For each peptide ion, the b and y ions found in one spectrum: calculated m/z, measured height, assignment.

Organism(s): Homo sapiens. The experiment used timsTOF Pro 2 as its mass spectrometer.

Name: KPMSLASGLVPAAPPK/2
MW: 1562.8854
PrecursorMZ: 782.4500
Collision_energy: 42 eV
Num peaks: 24
226.155 70 b2
244.166 49 y2
341.218 100 y3
357.195 27 b3
412.255 29 y4
444.228 50 b4
557.312 57 b5
580.345 62 y6
628.349 47 b6
679.414 50 y7
715.381 28 b7
772.402 6 b8
792.498 13 y8
849.519 35 y9
885.486 43 b9
936.551 38 y10
984.555 40 b10
1007.588 32 y11
1081.607 21 b11
1120.672 36 y12
1152.645 15 b12
1207.704 15 y13
1223.682 70 b13
1435.798 30 y15

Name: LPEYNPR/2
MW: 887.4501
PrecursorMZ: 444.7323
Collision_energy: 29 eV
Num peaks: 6
272.172 15 y2
386.215 15 y3
549.278 66 y4
617.293 6 b5
678.321 100 y5
775.373 66 y6

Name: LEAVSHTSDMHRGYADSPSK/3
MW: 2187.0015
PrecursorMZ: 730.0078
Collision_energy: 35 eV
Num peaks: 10
314.171 41 b3
418.230 58 y4
624.793 57 y11^2
824.378 41 y8
844.876 54 y15^2
885.897 60 b16^2
888.392 82 y16^2
929.413 100 b17^2
937.926 76 y17^2
973.445 60 y18^2

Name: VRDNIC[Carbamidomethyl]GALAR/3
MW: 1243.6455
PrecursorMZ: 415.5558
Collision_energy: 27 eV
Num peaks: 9
299.669 35 b5^2
359.240 47 y3
371.204 26 b3
430.277 47 y4
485.247 100 b4
487.299 51 y5
598.331 48 b5
647.329 83 y6
815.383 39 b7

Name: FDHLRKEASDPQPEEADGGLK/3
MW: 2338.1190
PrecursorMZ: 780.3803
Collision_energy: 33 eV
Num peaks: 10
260.197 7 y2
570.780 100 y11^2
600.294 68 b10^2
707.328 46 y14^2
712.849 40 b12^2
915.442 45 y9
926.484 34 b7
1084.553 21 b9
1140.553 32 y11
1199.580 38 b10

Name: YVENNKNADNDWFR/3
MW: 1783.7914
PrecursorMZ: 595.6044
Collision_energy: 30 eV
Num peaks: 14
263.139 59 b2
322.187 28 y2
392.182 22 b3
467.225 33 b8^2
508.267 30 y3
583.273 38 y9^2
639.273 32 b11^2
697.316 50 y11^2
737.337 44 y5
761.837 100 y12^2
811.371 51 y13^2
852.363 25 y6
923.401 39 y7
1037.443 24 y8

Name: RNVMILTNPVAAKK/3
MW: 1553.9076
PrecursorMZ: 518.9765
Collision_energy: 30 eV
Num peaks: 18
346.245 19 y3
364.218 28 b6^2
364.227 22 y7^2
370.220 25 b3
414.742 100 b7^2
417.282 13 y4
501.260 55 b4
516.350 3 y5
520.289 29 b9^2
613.403 55 y6
614.344 28 b5
727.428 42 b6
727.446 37 y7
828.476 22 b7
828.494 30 y8
941.578 13 y9
942.519 16 b8
1054.662 15 y10

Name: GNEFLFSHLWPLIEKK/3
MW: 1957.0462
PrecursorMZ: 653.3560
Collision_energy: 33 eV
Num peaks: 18
301.114 47 b3
404.250 51 y3
448.183 39 b4
517.334 50 y4
561.267 48 b5
582.350 62 y9^2
625.866 100 y10^2
699.401 52 y11^2
727.471 62 y6
755.943 54 y12^2
829.477 66 y13^2
893.998 50 y14^2
913.551 34 y7
932.426 22 b8
1026.635 39 y8
1045.510 24 b9
1163.693 29 y9
1397.794 14 y11

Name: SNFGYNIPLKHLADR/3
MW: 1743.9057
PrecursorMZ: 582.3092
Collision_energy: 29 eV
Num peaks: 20
306.167 32 y5^2
349.151 29 b3
361.183 32 y3
370.214 98 y6^2
474.267 4 y4
475.283 38 y8^2
531.825 32 y9^2
569.235 30 b5
588.846 51 y10^2
611.326 44 y5
670.378 39 y11^2
698.888 100 y12^2
739.421 26 y6
772.423 56 y13^2
796.362 20 b7
852.505 16 y7
949.558 46 y8
1062.642 15 y9
1176.685 26 y10
1396.770 17 y12

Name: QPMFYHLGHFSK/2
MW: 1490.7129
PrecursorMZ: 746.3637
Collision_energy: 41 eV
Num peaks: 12
234.145 65 y2
381.213 100 y3
518.272 59 y4
575.294 55 y5
688.378 33 y6
825.437 39 y7
917.434 34 b7
974.455 29 b8
988.500 29 y8
1135.568 24 y9
1266.609 33 y10
1363.662 31 y11

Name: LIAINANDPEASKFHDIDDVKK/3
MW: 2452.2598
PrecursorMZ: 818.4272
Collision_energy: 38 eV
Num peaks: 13
227.175 37 b2
298.213 39 b3
374.276 57 y3
525.340 13 b5
596.377 42 b6
666.351 36 y11^2
710.420 30 b7
811.420 28 b15^2
929.453 36 y16^2
964.971 99 y17^2
1021.993 100 y18^2
1078.535 35 y19^2
1114.053 49 y20^2